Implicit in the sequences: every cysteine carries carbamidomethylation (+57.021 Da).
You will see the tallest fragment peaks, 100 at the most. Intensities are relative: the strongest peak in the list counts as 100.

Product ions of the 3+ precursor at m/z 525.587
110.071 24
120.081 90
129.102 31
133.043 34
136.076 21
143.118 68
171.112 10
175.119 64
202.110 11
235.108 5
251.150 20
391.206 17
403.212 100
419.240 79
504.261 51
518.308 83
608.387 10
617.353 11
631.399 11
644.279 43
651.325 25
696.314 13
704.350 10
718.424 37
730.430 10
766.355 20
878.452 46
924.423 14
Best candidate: LCHLDGLDFTPMR
Match confidence: secure
Modified residues: only the fixed ones | Molecular formula: C68H107N19O20S2 | Theoretical neutral mass: 1573.7381 Da | Species: Pseudomonas putida | Neutral mass: 1573.739 Da
Ions assigned: y1 (175.119); y3 (403.212); y3++ (202.110); y4 (504.261); y5 (651.325); y6 (766.355); b6 (696.314); b8 (924.423); int(GL-CO) (143.118); int(GL) (171.112); int(HL) (251.150); Imm-H (110.071); Imm-F (120.081); Imm-C(cam) (133.043)

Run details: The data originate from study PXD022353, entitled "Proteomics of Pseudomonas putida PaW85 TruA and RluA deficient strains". Sampled organism(s): Pseudomonas putida KT2440. Sample conditions: strain: PaW85 (KT2440 isogenic); material: whole cells; genotype: wild type; medium: M9 glucose + casamino acids; time: mid-log phase. Protease: trypsin. Spectra were acquired on LTQ Orbitrap XL.